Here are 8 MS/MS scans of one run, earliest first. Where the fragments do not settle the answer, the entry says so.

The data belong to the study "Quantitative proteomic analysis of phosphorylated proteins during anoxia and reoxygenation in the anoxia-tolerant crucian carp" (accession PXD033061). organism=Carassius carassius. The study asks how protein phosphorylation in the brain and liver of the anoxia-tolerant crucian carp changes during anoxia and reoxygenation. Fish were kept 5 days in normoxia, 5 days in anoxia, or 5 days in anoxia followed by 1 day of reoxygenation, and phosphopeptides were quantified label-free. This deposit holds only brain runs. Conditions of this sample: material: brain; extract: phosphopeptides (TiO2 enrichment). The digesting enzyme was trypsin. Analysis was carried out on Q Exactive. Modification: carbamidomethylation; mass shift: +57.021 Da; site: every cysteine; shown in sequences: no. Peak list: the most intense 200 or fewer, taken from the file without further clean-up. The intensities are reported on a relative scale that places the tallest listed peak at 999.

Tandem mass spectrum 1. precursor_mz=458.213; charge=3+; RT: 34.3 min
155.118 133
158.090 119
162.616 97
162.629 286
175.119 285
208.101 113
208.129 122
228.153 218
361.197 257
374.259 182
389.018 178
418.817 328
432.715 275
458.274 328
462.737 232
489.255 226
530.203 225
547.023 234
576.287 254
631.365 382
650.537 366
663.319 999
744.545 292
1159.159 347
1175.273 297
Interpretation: KTAS(ph)LESSQWR, 0.70 or KT(ph)ASLESSQWR, 0.30
The peaks do not settle the modification site.
Protein match: Junction-mediating and -regulatory protein (jmy, A0A6P6NSE3)
Annotated peaks for the leading candidate:
m/z 158.090: y1-NH3+
m/z 175.119: y1+
m/z 361.197: y2+
m/z 489.255: y3+
m/z 576.287: y4+
m/z 663.319: y5+

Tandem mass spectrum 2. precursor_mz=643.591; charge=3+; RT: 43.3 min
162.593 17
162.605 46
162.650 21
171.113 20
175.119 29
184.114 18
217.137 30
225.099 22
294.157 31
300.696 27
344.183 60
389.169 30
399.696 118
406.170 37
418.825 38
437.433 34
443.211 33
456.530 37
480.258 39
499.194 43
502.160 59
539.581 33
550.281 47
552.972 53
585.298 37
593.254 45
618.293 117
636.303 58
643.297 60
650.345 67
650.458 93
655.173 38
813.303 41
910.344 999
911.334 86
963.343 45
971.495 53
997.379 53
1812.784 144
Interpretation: VGHSVSS(ph)PTSPCEDMMK, 0.70 or VGHSVS(ph)SPTSPCEDMMK, 0.20
The peaks do not settle the modification site.
Protein match: Phytanoyl-CoA hydroxylase-interacting protein-like isoform X1 (LOC113056352, A0A6P6L2T9)
Annotated peaks for the leading candidate:
m/z 225.099: int HS
m/z 294.157: b3+
m/z 480.258: b5+
m/z 499.194: y8++
m/z 502.160: int PCED
m/z 813.303: y6+
m/z 910.344: y7+
m/z 997.379: y8+

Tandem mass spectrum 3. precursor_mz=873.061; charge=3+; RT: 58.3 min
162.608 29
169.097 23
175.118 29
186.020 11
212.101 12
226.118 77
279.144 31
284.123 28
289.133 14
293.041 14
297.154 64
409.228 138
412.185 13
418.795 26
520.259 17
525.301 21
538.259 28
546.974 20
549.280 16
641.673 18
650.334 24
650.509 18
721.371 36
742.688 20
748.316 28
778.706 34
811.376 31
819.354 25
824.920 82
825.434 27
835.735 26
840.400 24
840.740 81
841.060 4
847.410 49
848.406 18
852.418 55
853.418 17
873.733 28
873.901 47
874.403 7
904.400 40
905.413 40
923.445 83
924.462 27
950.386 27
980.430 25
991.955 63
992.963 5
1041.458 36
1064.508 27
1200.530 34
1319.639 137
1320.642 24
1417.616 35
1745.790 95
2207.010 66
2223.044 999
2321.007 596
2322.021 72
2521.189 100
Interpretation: APQPGSPNYCKPDALAMATAS(ph)PHR, 0.85
Protein match: Potassium voltage-gated channel subfamily C member 1-like isoform X1 (LOC113047187, A0A6P6JWM3)
Annotated peaks:
m/z 169.097: b2+
m/z 175.118: y1+
m/z 212.101: int PN
m/z 226.118: int PQ
m/z 279.144: b3-H2O+
m/z 284.123: int PDA
m/z 289.133: int CK
m/z 297.154: b3+
m/z 409.228: y3+
m/z 538.259: b6+
m/z 549.280: y5-H3PO4+
m/z 650.334: y6-H3PO4+
m/z 721.371: y7-H3PO4+
m/z 748.316: y6+
m/z 819.354: y7+
m/z 840.400: precursor-H3PO4+++
m/z 852.418: y8-H3PO4+
m/z 853.418: y8-H3PO4+ isotope
m/z 923.445: y9-H3PO4+
m/z 950.386: y8+
m/z 1200.530: b11+
m/z 1319.639: y13-H3PO4+
m/z 1320.642: y13-H3PO4+ isotope
m/z 1417.616: y13+
m/z 2223.044: y21-H3PO4+
m/z 2321.007: y21+
m/z 2322.021: y21+ isotope

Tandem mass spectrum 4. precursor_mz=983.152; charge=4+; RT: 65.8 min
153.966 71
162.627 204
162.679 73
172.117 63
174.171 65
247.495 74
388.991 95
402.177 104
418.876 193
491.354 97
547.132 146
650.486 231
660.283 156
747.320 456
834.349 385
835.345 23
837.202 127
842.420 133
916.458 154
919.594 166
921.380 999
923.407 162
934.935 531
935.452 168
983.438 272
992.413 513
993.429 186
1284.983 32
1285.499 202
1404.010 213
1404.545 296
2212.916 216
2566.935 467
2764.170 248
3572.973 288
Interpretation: TYHLTQNDS(ph)QDASAEQSDHDDEVASLASSSGNCGPR, 0.15 or TYHLTQNDSQDAS(ph)AEQSDHDDEVASLASSSGNCGPR, 0.10 or TYHLT(ph)QNDSQDASAEQSDHDDEVASLASSSGNCGPR, 0.10 or TYHLTQNDSQDASAEQS(ph)DHDDEVASLASSSGNCGPR, 0.10
The peaks do not settle the modification site.
Annotated peaks for the leading candidate:
m/z 402.177: b3+
m/z 660.283: y6+
m/z 747.320: y7+
m/z 834.349: y8+
m/z 921.380: y9+
m/z 992.413: y10+
m/z 1404.010: b25-H2O++
m/z 1404.545: b25-NH3++

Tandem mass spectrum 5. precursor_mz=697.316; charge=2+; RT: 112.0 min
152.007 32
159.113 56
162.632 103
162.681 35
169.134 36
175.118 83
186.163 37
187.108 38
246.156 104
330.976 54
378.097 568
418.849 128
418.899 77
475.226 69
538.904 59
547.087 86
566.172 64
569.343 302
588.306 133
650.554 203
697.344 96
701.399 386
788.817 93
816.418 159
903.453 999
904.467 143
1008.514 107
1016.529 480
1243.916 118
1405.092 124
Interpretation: DDM(ox)ISDLLNDAR, 0.99
Annotated peaks:
m/z 175.118: y1+
m/z 246.156: y2+
m/z 378.097: b3+
m/z 475.226: y4+
m/z 588.306: y5+
m/z 701.399: y6+
m/z 816.418: y7+
m/z 903.453: y8+
m/z 1016.529: y9+

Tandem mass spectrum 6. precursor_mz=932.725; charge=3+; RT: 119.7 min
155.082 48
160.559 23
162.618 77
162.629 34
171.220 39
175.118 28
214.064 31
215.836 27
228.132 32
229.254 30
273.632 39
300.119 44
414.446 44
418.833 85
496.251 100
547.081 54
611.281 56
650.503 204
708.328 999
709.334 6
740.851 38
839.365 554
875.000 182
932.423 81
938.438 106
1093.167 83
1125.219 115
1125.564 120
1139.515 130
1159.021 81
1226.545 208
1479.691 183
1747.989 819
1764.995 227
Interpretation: S(ph)ETESALDSSETPGVSNSVMPDFSSR, 0.30 or SETESALDSSET(ph)PGVSNSVMPDFSSR, 0.15 or SETES(ph)ALDSSETPGVSNSVMPDFSSR, 0.15 or SET(ph)ESALDSSETPGVSNSVMPDFSSR, 0.10
The peaks do not settle the modification site.
Annotated peaks for the leading candidate:
m/z 155.082: int PG
m/z 175.118: y1+
m/z 300.119: b3-H3PO4+
m/z 496.251: y4+
m/z 611.281: y5+
m/z 708.328: y6+
m/z 709.334: y6+ isotope
m/z 839.365: y7+
m/z 938.438: y8+
m/z 1139.515: y10+
m/z 1226.545: y11+
m/z 1479.691: y14+

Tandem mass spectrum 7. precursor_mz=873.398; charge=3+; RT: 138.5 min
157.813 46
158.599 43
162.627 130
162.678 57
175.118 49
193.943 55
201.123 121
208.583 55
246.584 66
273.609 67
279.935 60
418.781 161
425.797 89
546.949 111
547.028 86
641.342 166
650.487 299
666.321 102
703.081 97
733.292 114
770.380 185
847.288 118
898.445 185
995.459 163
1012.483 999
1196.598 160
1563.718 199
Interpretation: LSYDKVDFS(ph)SAEAINQEFFATR, 0.40 or LSYDKVDFSS(ph)AEAINQEFFATR, 0.40 or LSY(ph)DKVDFSSAEAINQEFFATR, 0.05
The peaks do not settle the modification site.
Annotated peaks for the leading candidate:
m/z 175.118: y1+
m/z 201.123: b2+
m/z 641.342: y5+
m/z 770.380: y6+
m/z 898.445: y7+
m/z 995.459: y8-NH3+
m/z 1012.483: y8+
m/z 1196.598: y10+

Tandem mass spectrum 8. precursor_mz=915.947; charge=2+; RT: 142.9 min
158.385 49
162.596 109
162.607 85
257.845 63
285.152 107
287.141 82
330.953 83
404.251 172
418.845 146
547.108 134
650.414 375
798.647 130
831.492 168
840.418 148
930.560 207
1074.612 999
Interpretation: SSQS(ph)SSLGSVINSISGIK, 0.15 or SSQSS(ph)SLGSVINSISGIK, 0.15 or S(ph)SQSSSLGSVINSISGIK, 0.10 or SS(ph)QSSSLGSVINSISGIK, 0.10
The peaks do not settle the modification site.
Annotated peaks for the leading candidate:
m/z 404.251: y4+
m/z 831.492: y8+
m/z 930.560: y9+
m/z 1074.612: y11+